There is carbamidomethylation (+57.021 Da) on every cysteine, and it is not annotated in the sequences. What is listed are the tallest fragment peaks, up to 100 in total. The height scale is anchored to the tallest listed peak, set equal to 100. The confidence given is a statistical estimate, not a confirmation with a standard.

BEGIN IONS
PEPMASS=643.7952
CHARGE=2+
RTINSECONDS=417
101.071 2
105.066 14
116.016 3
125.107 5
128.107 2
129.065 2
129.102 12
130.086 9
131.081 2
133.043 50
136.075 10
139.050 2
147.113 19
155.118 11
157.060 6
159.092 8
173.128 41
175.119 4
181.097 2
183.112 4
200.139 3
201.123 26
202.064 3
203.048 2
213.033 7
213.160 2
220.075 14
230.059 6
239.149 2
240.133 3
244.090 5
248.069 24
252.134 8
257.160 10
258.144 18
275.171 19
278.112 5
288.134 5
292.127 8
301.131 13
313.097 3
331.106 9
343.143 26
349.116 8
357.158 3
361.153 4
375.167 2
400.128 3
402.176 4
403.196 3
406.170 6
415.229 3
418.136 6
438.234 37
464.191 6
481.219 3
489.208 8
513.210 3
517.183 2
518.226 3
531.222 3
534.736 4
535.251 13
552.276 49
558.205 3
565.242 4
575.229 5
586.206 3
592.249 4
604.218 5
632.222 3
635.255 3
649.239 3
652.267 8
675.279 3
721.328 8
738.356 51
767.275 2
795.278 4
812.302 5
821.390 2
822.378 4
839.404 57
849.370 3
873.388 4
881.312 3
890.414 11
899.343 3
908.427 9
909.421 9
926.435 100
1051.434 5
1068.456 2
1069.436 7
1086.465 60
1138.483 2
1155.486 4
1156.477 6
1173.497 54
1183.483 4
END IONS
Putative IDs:
- LSCSTWNYQK, probability 99%
Modified residues: only the fixed ones; Formula: C56H83N15O18S; Calculated monoisotopic mass: 1285.5761 Da; Error: -0.2 ppm; Bond coverage: 9 of 9; Precursor neutral mass: 1285.576 Da; Order not fixed by the main ion series: none
Peak annotations:
mz,ion
101.071,Q immonium
129.102,y1-H2O
130.086,y1-NH3
133.043,C(cam) immonium
136.075,Y immonium
147.113,y1
159.092,W immonium
173.128,a2
183.112,b2-H2O
201.123,b2
220.075,internal SC-CO
230.059,internal SC-H2O
248.069,internal SC
257.160,y2-H2O
258.144,y2-NH3
275.171,y2
278.112,internal NY
288.134,internal TW
292.127,internal YQ
301.131,internal WN
331.106,internal CST-H2O
343.143,b3-H2O
349.116,internal CST
357.158,internal STW-H2O
361.153,b3
375.167,internal STW
402.176,internal TWN
406.170,internal NYQ
438.234,y3
464.191,internal WNY
489.208,internal STWN
531.222,b5-H2O
534.736,y8-H2O²⁺
535.251,y4-NH3
552.276,y4
565.242,internal TWNY
592.249,internal WNYQ
721.328,y5-NH3
738.356,y5
821.390,y6-H2O
822.378,y6-NH3
839.404,y6
908.427,y7-H2O
926.435,y7
1068.456,y8-H2O
1069.436,y8-NH3
1086.465,y8
1155.486,y9-H2O
1156.477,y9-NH3
1173.497,y9

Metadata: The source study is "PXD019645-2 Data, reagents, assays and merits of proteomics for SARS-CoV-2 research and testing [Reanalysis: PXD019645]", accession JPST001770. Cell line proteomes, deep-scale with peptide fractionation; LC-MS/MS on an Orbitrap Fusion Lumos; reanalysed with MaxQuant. The digest was prepared with trypsin. MS used: Orbitrap Fusion Lumos.